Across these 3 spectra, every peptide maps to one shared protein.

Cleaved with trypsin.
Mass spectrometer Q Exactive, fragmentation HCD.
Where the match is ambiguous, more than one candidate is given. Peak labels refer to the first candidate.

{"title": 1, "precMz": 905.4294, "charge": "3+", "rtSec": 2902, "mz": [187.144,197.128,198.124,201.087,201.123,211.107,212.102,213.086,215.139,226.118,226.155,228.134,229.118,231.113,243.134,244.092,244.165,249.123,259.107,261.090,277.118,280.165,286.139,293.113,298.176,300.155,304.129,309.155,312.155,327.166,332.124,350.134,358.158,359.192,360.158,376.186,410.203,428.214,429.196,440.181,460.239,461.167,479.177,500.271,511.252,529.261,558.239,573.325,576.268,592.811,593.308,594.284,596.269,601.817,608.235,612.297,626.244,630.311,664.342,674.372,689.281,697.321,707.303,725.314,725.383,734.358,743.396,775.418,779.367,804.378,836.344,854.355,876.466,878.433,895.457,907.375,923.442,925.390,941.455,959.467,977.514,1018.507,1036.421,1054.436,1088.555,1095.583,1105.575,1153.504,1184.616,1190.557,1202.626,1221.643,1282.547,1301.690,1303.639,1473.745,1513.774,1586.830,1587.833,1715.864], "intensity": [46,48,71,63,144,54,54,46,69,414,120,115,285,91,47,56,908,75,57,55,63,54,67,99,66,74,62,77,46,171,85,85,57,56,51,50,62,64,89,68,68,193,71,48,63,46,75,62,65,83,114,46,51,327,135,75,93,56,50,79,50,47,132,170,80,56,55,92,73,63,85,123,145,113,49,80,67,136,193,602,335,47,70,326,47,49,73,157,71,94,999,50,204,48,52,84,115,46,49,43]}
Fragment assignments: y2 244.17, y3 359.19, y4 460.24, y5 573.33, y6 674.37, y7 775.42, y8 876.47, y9 977.51, y10 1105.58, y11 1202.63, y11 2+ 601.82, y12 1301.69, b3 350.13, b4 479.18, b5 626.24, b6 725.31, b7 854.36, b8 925.39, b9 1054.44, b10 1153.50, b11 1282.55, y2-H2O 226.16, y10-NH3 1088.56, y11-H2O 1184.62, y11-H2O 2+ 592.81, y11-NH3 2+ 593.31, b3-H2O 332.12, b4-H2O 461.17, b5-H2O 608.24, b6-H2O 707.30, b7-H2O 836.34, b8-H2O 907.38, b9-H2O 1036.42, a6 697.32, int. TL-CO 187.14, int. VP 197.13, int. PQ-CO 198.12, int. EA 201.09, int. VE-CO 201.12, int. VE-H2O 211.11, int. DP 213.09, int. TL 215.14, int. PQ 226.12, int. VE 229.12, int. EF-CO 249.12, int. EF-H2O 259.11, int. EM 261.09, int. EF 277.12, int. YE 293.11, int. VEA 300.16, int. PQT-H2O 309.16, int. PQT 327.17, int. EVE 358.16, int. VEM 360.16, int. EFV 376.19, int. PQTT 428.21, int. VEAE 429.20, int. YEF 440.18, int. PQTTT 529.26, int. PQTTTT 630.31
Peptide call: EGYEFVEAEVEMVPQTTTTLTDPK
Certainty: 0.99

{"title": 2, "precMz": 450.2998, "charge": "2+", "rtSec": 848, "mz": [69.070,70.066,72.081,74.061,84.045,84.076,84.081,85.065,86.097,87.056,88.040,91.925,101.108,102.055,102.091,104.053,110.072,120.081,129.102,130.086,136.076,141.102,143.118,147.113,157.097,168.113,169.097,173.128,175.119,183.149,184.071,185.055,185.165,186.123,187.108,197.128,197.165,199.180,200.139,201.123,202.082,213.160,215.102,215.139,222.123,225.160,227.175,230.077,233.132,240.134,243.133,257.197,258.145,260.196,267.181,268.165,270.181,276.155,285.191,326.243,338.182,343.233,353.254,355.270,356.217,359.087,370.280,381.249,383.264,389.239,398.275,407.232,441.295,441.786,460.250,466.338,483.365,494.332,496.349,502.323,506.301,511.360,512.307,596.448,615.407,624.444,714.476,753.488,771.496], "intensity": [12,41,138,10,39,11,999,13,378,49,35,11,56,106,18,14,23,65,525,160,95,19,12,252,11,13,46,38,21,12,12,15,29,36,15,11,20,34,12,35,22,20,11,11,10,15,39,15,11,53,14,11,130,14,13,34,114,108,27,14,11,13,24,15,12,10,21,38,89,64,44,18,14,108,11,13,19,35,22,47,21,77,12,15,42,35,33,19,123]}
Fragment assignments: y1 147.11, y2 276.16, y3 389.24, y4 502.32, y5 615.41, y6 714.48, y7 771.50, b2 186.12, b3 285.19, b4 398.28, b5 511.36, b6 624.44, b7 753.49, y1-H2O 129.10, y1-NH3 130.09, y2-H2O 258.15, b2-H2O 168.11, b2-NH3 169.10, b3-H2O 267.18, b3-NH3 268.17, b4-NH3 381.25, b5-NH3 494.33, a1 101.11, a3 257.20, a4 370.28, a5 483.37, a6 596.45, parent-H2O 2+ 441.30, parent-NH3 2+ 441.79, int. GV 157.10, int. VI-CO 185.17, int. IL-CO 199.18, int. VI 213.16, int. IE-CO 215.14, int. IL 227.18, int. IE 243.13, int. GVI 270.18, int. VIL 326.24, int. LIE 356.22, int. GVIL 383.26, imm(V) 72.08, imm(E-H2O) 84.05, imm(K-NH3) 84.08, imm(L/I) 86.10, imm(E) 102.06
Peptide call: KGVILIEK
Certainty: 0.99

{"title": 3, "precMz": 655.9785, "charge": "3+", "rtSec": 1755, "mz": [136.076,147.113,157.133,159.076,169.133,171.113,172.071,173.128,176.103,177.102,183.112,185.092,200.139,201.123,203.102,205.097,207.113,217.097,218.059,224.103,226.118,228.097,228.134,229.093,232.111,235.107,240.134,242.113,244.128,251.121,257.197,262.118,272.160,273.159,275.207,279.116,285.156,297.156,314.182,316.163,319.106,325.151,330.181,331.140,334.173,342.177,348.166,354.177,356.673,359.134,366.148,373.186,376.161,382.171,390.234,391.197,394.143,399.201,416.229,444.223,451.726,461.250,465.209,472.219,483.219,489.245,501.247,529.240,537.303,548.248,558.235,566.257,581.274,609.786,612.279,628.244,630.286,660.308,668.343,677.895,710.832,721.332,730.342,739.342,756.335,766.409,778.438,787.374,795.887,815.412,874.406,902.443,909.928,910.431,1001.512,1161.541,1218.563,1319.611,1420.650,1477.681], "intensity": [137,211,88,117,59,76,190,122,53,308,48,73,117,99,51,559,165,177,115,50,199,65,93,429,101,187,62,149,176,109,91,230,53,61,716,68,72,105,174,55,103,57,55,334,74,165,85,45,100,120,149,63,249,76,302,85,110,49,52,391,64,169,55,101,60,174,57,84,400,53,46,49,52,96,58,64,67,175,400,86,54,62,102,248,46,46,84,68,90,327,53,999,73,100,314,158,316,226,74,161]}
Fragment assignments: y1 147.11, y2 275.21, y3 390.23, y4 537.30, y5 668.34, y6 815.41, y7 902.44, y7 2+ 451.73, y8 1001.51, y9 1161.54, y9 2+ 581.27, y10 1218.56, y10 2+ 609.79, y11 1319.61, y11 2+ 660.31, y12 1420.65, y12 2+ 710.83, y13 1477.68, y13 2+ 739.34, y14 2+ 795.89, y17 2+ 909.93, b2 205.10, b3 262.12, b4 376.16, b5 489.25, y2-H2O 257.20, y6-H2O 2+ 399.20, b4-NH3 359.13, b5-NH3 472.22, b6-NH3 529.24, b7-NH3 630.29, b9-H2O 787.37, a2 177.10, a4 348.17, a5 461.25, int. GT 159.08, int. LG 171.11, int. GN 172.07, int. TT-H2O 185.09, int. NL-CO 200.14, int. TT 203.10, int. SF-CO 207.11, int. SF-H2O 217.10, int. GC[+57.0215] 218.06, int. NL 228.13, int. GGN 229.09, int. SF 235.11, int. DK 244.13, int. FM-CO 251.12, int. LGT 272.16, int. FM 279.12, int. GNL 285.16, int. VSF-H2O 316.16, int. TGC[+57.0215] 319.11, int. VSF 334.17, int. GGNL 342.18, int. SFM 366.15, int. FDK 391.20, int. MFD 394.14, y17 2+ 13C 910.43
Peptide call: FGGNLGTTGC[+57.0215]VSFMFDKK
Certainty: 0.99

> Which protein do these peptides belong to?
Probable transcriptional regulatory protein Cthe_2075 (Cthe_2075, A3DH53, Acetivibrio thermocellus).

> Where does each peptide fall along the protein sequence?
FGGNLGTTGCVSFMFDKK (120-137), KGVILIEK (137-144), EGYEFVEAEVEMVPQTTTTLTDPK (191-214).

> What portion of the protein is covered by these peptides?
The coverage comes to 49 of 242 residues, or 20%.